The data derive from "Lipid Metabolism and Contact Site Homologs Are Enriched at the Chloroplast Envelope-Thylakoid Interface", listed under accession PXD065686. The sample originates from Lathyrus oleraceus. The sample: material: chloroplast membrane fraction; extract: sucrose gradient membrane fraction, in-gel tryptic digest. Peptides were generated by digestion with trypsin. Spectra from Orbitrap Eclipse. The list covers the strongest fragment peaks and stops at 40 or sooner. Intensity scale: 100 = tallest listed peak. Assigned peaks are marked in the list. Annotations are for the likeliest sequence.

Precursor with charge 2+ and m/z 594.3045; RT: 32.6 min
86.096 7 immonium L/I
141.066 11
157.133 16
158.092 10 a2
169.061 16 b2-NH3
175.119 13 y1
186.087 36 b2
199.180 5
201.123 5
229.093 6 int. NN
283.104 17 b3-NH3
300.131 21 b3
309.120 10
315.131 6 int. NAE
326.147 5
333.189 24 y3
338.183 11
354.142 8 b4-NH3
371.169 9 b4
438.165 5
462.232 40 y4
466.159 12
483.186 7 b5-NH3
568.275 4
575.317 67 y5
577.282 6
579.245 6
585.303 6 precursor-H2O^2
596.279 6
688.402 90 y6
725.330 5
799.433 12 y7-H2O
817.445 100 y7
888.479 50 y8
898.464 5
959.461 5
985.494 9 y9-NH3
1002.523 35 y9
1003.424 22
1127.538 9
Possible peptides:
1. ANNAELLESAR, 0.99
Modifications: none | Calculated mass: 1186.5942 Da | Intensity explained: 80% | Bond coverage: 8 of 10 | Source protein: ABC transporter B family member 29, chloroplastic (KIW84_062233, A0A9D4W4J0) | Protein positions: 255-265 | Order not fixed by the main ion series: A1-N2, S9-A10